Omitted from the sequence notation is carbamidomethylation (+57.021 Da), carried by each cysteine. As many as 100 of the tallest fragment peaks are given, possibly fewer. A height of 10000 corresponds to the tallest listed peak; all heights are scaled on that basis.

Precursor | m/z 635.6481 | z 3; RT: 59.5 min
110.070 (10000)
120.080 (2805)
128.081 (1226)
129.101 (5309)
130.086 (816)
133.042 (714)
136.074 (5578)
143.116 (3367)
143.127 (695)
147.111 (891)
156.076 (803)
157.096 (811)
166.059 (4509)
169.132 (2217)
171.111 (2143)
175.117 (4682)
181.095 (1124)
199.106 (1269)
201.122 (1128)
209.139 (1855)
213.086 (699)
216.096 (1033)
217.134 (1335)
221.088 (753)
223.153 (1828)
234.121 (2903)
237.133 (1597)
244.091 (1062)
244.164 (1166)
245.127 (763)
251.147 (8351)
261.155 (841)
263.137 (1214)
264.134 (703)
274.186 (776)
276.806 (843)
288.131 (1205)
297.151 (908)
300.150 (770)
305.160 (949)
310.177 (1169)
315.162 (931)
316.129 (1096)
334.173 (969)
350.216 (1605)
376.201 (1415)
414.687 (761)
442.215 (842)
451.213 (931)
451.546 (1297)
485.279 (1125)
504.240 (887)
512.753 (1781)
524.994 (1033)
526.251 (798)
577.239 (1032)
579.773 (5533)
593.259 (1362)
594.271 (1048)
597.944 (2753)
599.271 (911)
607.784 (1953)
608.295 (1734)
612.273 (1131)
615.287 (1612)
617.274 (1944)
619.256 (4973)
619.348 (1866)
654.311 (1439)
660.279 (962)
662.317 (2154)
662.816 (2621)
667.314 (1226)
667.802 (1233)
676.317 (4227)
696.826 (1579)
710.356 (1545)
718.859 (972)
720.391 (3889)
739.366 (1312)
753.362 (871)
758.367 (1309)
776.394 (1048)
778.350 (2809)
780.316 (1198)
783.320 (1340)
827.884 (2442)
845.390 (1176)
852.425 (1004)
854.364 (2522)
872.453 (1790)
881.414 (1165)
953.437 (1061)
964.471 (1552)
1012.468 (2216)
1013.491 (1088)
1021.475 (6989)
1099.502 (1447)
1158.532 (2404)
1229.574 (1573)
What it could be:
1. IHVYYAHGEDTPTFVR (near certain, 99%)
Calculated mass: 1903.9217 Da
Precursor error: +0.4 ppm
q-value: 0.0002
Residues the ladder does not order: E9-D10, P12-F14
Peak annotations: {"110.070": "imm. H", "120.080": "imm. F", "136.074": "imm. Y", "175.117": "y1", "223.153": "a2", "251.147": "b2", "274.186": "y2", "300.150": "internal TPT", "310.177": "y5^2+", "350.216": "b3", "579.773": "y10^2+", "593.259": "b10^2+", "597.944": "y15^3+", "615.287": "y11^2+", "619.348": "y5", "696.826": "y12^2+", "720.391": "y6", "778.350": "y13^2+", "827.884": "y14^2+", "964.471": "y8", "1021.475": "y9", "1158.532": "y10", "1229.574": "y11"}

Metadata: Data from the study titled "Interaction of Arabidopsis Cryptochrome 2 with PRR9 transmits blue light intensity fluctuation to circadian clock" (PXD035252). In terms of species, the sample is from Arabidopsis thaliana. Sample conditions: genotype: PRR9:PRR9-GFP transgenic; material: seedlings; treatment: blue light 40 µmol m-2 s-1; time: 5 h blue light from ZT0 (ZT5); medium: MS medium with 3% sucrose; extract: GFP-Trap immunoprecipitation of PRR9-GFP, on-bead trypsin digest. The proteins had been digested by trypsin. The fragmentation method was HCD, and the measurements were made on Orbitrap Fusion Lumos.